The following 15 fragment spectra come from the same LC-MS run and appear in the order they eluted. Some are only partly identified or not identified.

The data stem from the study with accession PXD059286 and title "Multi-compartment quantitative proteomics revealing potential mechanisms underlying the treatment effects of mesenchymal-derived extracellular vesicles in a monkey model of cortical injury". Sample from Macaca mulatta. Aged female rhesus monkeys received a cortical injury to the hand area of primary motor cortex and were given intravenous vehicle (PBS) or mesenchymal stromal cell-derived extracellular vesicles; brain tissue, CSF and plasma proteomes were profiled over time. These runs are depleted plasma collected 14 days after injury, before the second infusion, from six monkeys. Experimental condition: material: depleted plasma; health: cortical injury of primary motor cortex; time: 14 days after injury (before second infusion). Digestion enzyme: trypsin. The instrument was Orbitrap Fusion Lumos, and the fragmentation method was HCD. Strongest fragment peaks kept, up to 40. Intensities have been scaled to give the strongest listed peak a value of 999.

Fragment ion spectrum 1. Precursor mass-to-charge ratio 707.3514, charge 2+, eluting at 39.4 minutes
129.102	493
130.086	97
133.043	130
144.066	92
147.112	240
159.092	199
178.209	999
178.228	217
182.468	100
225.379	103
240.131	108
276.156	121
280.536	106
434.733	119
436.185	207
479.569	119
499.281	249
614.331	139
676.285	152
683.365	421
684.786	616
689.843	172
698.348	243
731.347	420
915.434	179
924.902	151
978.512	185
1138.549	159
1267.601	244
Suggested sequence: GVWRPSPPTC[+57.0215]EK
ID confidence: 90%
Peak identities: 147.112 [y1], 276.156 [y2], 436.185 [y3], 731.347 [y6], 915.434 [y8], 499.281 [b4], 683.365 [b6], 978.512 [b9], 1138.549 [b10], 1267.601 [b11], 130.086 [y1-NH3], 129.102 [a2], 698.348 [p-H2O 2+], 133.043 [Imm-C(cam)], 159.092 [Imm-W]

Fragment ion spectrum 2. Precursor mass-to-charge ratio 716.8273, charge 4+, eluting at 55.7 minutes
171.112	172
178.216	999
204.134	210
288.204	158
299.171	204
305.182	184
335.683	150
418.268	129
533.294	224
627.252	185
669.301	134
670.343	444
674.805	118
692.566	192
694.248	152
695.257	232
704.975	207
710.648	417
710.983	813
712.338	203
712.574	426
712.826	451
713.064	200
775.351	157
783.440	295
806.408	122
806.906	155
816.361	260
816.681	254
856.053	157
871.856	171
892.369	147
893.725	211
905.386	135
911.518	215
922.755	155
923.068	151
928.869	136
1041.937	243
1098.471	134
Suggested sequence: VAQLEEQC[+57.0215]QEPC[+57.0215]KDTVQIHDITGK + a calcium ion in place of two protons (+37.947 Da) (site open)
ID confidence: 40%
Peak identities: 204.134 [y2], 305.182 [y3], 418.268 [y4], 533.294 [y5], 335.683 [y6 2+], 783.440 [y7], 806.408 [y14 2+], 775.351 [y19 3+], 856.053 [y21 3+], 171.112 [b2], 299.171 [b3], 670.343 [b6], 816.361 [b20 3+], 712.338 [p-H2O 4+], 712.574 [p-NH3 4+], 712.826 [p-NH3 4+ isotope], 806.906 [y14 2+ isotope]

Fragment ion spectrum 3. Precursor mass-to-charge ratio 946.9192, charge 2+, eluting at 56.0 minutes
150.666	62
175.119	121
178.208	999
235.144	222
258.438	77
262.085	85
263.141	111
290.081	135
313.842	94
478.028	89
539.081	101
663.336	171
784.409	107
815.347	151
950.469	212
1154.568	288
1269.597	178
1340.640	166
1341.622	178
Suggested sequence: YVC[+57.0215]EADGFWTSSKGER at M+1
ID confidence: 90%
Peak identities: 175.119 [y1], 663.336 [y6], 950.469 [y8], 1154.568 [y10], 1269.597 [y11], 1340.640 [y12], 815.347 [y14 2+], 263.141 [b2], 235.144 [a2], 262.085 [internal C[+57.0215]E-CO], 290.081 [internal C[+57.0215]E]

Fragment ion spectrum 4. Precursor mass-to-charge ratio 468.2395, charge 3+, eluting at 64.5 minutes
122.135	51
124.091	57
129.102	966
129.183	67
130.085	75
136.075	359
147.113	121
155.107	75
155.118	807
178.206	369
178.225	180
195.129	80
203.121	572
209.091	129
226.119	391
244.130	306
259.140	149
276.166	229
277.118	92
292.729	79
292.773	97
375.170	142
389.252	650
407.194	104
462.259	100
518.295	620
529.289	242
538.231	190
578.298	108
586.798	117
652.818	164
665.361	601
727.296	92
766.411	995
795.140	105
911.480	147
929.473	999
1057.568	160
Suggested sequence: VMDKYTFELSR[+14.0157]
ID confidence: 90%
Peak identities: 276.166 [y2], 389.252 [y3], 195.129 [y3 2+], 518.295 [y4], 665.361 [y5], 766.411 [y6], 929.473 [y7], 1057.568 [y8], 529.289 [y8 2+], 586.798 [y9 2+], 259.140 [y2-NH3], 203.121 [a2], 244.130 [internal DK], 277.118 [internal FE], 375.170 [internal MDK], 407.194 [internal DKY], 538.231 [internal MDKY], 136.075 [Imm-Y]

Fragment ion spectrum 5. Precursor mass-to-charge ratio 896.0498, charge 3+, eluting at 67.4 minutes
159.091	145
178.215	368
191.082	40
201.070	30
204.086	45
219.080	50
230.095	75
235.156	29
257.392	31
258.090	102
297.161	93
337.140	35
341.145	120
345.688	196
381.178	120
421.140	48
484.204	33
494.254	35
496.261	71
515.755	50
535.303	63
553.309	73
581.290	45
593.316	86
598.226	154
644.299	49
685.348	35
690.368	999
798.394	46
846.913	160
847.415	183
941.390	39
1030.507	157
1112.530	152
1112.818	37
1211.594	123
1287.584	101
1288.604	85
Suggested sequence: MSTGM[+15.9949]DSLASTDWPC[+57.0215]PQDPPPSRH
ID confidence: 65%
Alternatives: MSTGMDSLASTDW[+15.9949]PC[+57.0215]PQDPPPSRH (prob. 20%)
Positional isomers that this scan does not fully resolve.
Peak identities for the first candidate: 496.261 [y4], 593.316 [y5], 297.161 [y5 2+], 690.368 [y6], 345.688 [y6 2+], 1030.507 [y9], 515.755 [y9 2+], 1287.584 [y11], 644.299 [y11 2+], 219.080 [b2], 201.070 [b2-H2O], 191.082 [a2], 230.095 [internal PC[+57.0215]-CO], 258.090 [internal PC[+57.0215]], 341.145 [internal PQD], 421.140 [internal TGM[+15.9949]D], 598.226 [internal PC[+57.0215]PQD], 159.091 [Imm-W]

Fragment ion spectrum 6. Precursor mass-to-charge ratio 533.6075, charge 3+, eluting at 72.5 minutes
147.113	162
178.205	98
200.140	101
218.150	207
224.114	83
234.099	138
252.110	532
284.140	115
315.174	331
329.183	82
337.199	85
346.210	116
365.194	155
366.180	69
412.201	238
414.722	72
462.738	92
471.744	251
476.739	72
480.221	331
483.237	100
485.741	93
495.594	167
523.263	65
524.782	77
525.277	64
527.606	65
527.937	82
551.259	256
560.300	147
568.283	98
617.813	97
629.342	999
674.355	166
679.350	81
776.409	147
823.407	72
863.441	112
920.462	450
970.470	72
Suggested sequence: GGHLDAKGSFPWQAK
ID confidence: 99%
Peak identities: 147.113 [y1], 218.150 [y2], 346.210 [y3], 629.342 [y5], 315.174 [y5 2+], 776.409 [y6], 863.441 [y7], 920.462 [y8], 524.782 [y9 2+], 560.300 [y10 2+], 617.813 [y11 2+], 674.355 [y12 2+], 495.594 [y13 3+], 252.110 [b3], 365.194 [b4], 480.221 [b5], 551.259 [b6], 679.350 [b7], 823.407 [b9], 412.201 [b9 2+], 970.470 [b10], 485.741 [b10 2+], 200.140 [y2-H2O], 329.183 [y3-NH3], 234.099 [b3-H2O], 476.739 [b10-H2O 2+], 224.114 [a3], 337.199 [a4], 523.263 [a6], 527.606 [p-H2O 3+], 527.937 [p-NH3 3+], 284.140 [internal PW], 366.180 [internal HLD], 483.237 [internal PWQA]

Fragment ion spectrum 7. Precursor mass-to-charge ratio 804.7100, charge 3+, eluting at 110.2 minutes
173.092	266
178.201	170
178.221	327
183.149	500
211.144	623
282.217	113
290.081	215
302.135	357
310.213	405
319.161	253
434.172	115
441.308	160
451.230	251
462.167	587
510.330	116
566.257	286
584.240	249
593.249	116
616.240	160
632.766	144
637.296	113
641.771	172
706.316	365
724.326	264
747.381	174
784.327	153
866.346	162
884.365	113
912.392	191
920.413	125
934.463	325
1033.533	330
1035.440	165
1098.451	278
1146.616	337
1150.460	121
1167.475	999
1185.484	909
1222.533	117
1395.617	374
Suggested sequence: HYYIGIIETTWDYASD[+14.0157]HGEK
ID confidence: 20%
Alternatives: HYYIGIIETTWDYASDHGE[+14.0157]K (prob. 15%)
Positional isomers that this scan does not fully resolve.
Peak identities for the first candidate: 920.413 [y8], 1035.440 [y9], 747.381 [b6]

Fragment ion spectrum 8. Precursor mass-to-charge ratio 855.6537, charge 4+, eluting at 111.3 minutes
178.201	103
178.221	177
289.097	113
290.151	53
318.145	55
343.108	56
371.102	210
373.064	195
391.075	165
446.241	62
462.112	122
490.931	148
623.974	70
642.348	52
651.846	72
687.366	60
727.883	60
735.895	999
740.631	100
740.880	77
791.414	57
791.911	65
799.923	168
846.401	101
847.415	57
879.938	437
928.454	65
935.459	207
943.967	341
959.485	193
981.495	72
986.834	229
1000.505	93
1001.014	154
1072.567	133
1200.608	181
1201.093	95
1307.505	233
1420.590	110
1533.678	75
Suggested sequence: C[+39.9949]SC[+57.0215]APGYKLGDDLLQC[+57.0215]QPAVKFPC[+57.0215]GRPWR
ID confidence: 40%
Peak identities: 928.454 [y7], 651.846 [y10 2+], 687.366 [y11 2+], 735.895 [y12 2+], 490.931 [y12 3+], 799.923 [y13 2+], 879.938 [y14 2+], 943.967 [y15 2+], 1000.505 [y16 2+], 986.834 [y25 3+], 391.075 [b3], 462.112 [b4], 1307.505 [b12], 1420.590 [b13], 1533.678 [b14], 791.414 [y13-NH3 2+], 373.064 [b3-H2O], 289.097 [internal QC[+57.0215]], 318.145 [internal PGY], 446.241 [internal PGYK], 791.911 [y13-NH3 2+ isotope], 1001.014 [y16 2+ isotope]

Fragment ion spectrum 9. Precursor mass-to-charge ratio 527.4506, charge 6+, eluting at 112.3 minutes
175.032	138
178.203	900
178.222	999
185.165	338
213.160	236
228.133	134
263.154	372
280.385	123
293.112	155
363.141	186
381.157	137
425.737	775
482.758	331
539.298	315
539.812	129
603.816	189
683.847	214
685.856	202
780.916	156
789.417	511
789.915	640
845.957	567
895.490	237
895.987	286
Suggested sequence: VLQIEKEGAIHTEELVYELNPLDHRGR at M+1
ID confidence: 90%
Peak identities: 263.154 [y4 2+], 425.737 [y7 2+], 482.758 [y8 2+], 539.298 [y9 2+], 603.816 [y10 2+], 213.160 [b2], 789.417 [b14 2+], 845.957 [b15 2+], 895.490 [b16 2+], 185.165 [a2], 228.133 [internal LN], 293.112 [internal YE], 789.915 [b14 2+ isotope], 895.987 [b16 2+ isotope]

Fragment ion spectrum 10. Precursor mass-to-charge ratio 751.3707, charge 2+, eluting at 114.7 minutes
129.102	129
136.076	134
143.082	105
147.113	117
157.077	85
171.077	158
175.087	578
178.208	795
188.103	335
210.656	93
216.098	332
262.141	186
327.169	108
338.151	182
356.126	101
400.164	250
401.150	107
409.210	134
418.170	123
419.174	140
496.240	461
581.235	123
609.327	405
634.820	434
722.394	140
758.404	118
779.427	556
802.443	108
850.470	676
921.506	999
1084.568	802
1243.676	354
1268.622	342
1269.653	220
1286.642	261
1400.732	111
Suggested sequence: NTW[+15.9949]YAAGILSFDK
ID confidence: 90%
Peak identities: 147.113 [y1], 262.141 [y2], 409.210 [y3], 496.240 [y4], 609.327 [y5], 779.427 [y7], 850.470 [y8], 921.506 [y9], 1084.568 [y10], 1286.642 [y11], 216.098 [b2], 418.170 [b3], 581.235 [b4], 129.102 [y1-H2O], 1268.622 [y11-H2O], 634.820 [y11-H2O 2+], 400.164 [b3-H2O], 401.150 [b3-NH3], 188.103 [a2], 143.082 [internal AA], 136.076 [Imm-Y]

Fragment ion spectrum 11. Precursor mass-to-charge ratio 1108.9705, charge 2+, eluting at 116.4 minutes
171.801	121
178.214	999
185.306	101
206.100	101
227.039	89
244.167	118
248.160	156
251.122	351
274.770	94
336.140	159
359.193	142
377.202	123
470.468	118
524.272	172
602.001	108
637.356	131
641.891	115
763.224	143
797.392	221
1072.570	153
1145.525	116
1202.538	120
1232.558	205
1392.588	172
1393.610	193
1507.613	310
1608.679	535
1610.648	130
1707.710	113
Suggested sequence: MFGSSVTDC[+57.0215]SSNFC[+57.0215]LFESK[+14.0157]
ID confidence: 55%
Alternatives: MFGSSVTDC[+57.0215]SSNFC[+57.0215]LFE[+14.0157]SK (prob. 20%)
Positional isomers that this scan does not fully resolve.
Peak identities for the first candidate: 248.160 [y2], 377.202 [y3], 524.272 [y4], 637.356 [y5], 797.392 [y6], 1145.525 [y9], 1232.558 [y10], 1392.588 [y11], 1507.613 [y12], 1608.679 [y13], 1707.710 [y14], 336.140 [b3], 359.193 [y3-H2O], 251.122 [a2]

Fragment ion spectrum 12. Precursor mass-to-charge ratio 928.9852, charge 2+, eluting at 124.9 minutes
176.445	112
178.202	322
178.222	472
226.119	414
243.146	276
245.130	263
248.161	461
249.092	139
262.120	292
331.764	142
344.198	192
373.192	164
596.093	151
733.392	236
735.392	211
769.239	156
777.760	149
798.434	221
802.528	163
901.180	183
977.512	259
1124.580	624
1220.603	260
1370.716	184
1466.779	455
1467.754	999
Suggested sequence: FNKPFVFLMIEQN[+0.9840]TK
ID confidence: 95%
Peak identities: 248.161 [y2], 977.512 [y8], 1370.716 [y11], 1467.754 [y12], 798.434 [y13 2+], 262.120 [b2], 733.392 [b6], 1124.580 [b9], 373.192 [b3-NH3], 243.146 [internal NK], 245.130 [internal PF], 344.198 [internal PFV], 735.392 [internal PFVFLM]

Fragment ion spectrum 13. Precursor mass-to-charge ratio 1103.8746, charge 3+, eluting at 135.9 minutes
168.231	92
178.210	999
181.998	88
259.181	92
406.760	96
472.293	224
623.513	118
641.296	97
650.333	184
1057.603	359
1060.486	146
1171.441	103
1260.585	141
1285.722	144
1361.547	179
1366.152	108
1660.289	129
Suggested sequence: VTEGPRQEYSENNENYIEVPLIFDPVTR at M+1
ID confidence: 60%
Peak identities: 472.293 [y4], 1057.603 [y9], 1285.722 [y11], 1060.486 [b9]

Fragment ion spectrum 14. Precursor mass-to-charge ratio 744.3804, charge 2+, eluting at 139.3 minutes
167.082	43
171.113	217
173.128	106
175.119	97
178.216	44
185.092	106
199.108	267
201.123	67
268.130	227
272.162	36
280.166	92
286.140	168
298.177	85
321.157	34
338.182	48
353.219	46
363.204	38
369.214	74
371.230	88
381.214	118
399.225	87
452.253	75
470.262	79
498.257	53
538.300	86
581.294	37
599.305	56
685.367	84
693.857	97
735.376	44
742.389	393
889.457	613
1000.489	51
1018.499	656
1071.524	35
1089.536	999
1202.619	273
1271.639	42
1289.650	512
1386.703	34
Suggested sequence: TPSLAEFGFSLYR
ID confidence: 99%
Peak identities: 175.119 [y1], 338.182 [y2], 538.300 [y4], 685.367 [y5], 742.389 [y6], 889.457 [y7], 1018.499 [y8], 1089.536 [y9], 1202.619 [y10], 1289.650 [y11], 1386.703 [y12], 693.857 [y12 2+], 199.108 [b2], 286.140 [b3], 399.225 [b4], 470.262 [b5], 599.305 [b6], 321.157 [y2-NH3], 1000.489 [y8-H2O], 1071.524 [y9-H2O], 1271.639 [y11-H2O], 268.130 [b3-H2O], 381.214 [b4-H2O], 452.253 [b5-H2O], 581.294 [b6-H2O], 171.113 [a2], 371.230 [a4], 735.376 [p-H2O 2+], 167.082 [internal PS-H2O], 173.128 [internal SL-CO], 185.092 [internal PS], 201.123 [internal SL], 272.162 [internal SLA], 280.166 [internal PSL-H2O], 298.177 [internal PSL], 369.214 [internal PSLA], 498.257 [internal PSLAE]

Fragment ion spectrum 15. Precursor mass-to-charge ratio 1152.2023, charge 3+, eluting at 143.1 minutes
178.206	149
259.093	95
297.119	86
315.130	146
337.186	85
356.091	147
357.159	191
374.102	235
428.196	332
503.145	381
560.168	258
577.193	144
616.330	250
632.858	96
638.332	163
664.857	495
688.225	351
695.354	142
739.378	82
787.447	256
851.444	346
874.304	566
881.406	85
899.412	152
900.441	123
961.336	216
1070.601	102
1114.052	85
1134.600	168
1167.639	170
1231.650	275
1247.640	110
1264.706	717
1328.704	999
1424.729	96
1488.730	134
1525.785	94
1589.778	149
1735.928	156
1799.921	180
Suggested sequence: C[+39.9949]TEEGQWSPGIPVC[+57.0215]APITC[+57.0215]PPPSVPM[+15.9949]FATLR
ID confidence: 35%
Peak identities: 851.444 [y7], 1134.600 [y10], 1231.650 [y11], 616.330 [y11 2+], 1328.704 [y12], 664.857 [y12 2+], 1488.730 [y13], 1589.778 [y14], 1799.921 [y16], 1114.052 [y20 2+], 1247.640 [y23 2+], 374.102 [b3], 503.145 [b4], 560.168 [b5], 688.225 [b6], 874.304 [b7], 961.336 [b8], 787.447 [y7-CH4SO], 1070.601 [y10-CH4SO], 1264.706 [y12-CH4SO], 632.858 [y12-CH4SO 2+], 1424.729 [y13-CH4SO], 1525.785 [y14-CH4SO], 1735.928 [y16-CH4SO], 356.091 [b3-H2O], 259.093 [internal EE], 297.119 [internal EGQ-H2O], 315.130 [internal EGQ], 357.159 [internal PVC[+57.0215]], 428.196 [internal WSPG], 638.332 [internal PVC[+57.0215]API]